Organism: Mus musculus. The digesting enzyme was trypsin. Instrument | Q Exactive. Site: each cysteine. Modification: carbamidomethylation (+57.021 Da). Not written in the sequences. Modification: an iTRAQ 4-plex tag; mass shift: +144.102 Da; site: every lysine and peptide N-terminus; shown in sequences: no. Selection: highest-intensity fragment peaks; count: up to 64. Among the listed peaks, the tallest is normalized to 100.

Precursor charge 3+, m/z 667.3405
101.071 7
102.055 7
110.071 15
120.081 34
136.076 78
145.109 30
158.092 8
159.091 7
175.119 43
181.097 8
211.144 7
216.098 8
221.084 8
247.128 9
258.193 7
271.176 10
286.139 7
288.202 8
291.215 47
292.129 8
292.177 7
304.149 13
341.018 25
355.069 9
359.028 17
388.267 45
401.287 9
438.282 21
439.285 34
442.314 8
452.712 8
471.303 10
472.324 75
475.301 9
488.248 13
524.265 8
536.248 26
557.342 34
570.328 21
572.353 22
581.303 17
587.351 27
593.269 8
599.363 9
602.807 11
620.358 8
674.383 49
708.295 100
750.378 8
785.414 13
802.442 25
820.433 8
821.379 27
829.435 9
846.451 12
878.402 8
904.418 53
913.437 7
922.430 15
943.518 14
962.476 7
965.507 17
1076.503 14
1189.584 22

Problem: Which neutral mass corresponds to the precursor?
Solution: 1999.000 Da. Working: subtract the proton mass 1.00728 from the m/z, then multiply by 3.

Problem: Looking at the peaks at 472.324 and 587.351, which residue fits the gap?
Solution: It works out to 115.027, which fits asparagine (N) with deamidation (residue mass 115.027).

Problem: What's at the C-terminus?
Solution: Arginine (R).

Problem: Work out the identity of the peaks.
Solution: y1 = 175.12, y2 = 288.20, y3 = 401.29, y4 = 472.32, y5 = 587.35, y6 = 674.38, y7 = 802.44, y8 = 965.51, b1 = 292.18, b3 = 536.25, b4 = 593.27, b5 = 708.30, b6 = 821.38, b7 = 922.43, y1-NH3 = 158.09, y2-NH3 = 271.18, y5-NH3 = 570.33, y7-NH3 = 785.41, b7-H2O = 904.42, internal QS = 216.10, internal GDL = 286.14, internal YQ = 292.13, immonium Q = 101.07, immonium E = 102.06, immonium F = 120.08, immonium Y = 136.08, tag ion = 145.11

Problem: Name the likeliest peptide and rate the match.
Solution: FEDGDLTLYQSN[Deamidated]AILR
Certainty: confident, 99%

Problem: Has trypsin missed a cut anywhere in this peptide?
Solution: It has none.

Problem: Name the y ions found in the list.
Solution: y1, y2, y3, y4, y5, y6, y7 and y8.

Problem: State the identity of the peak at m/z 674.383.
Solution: m/z 674.383 = y6; the last 6 residues (SNAILR), charge 1+.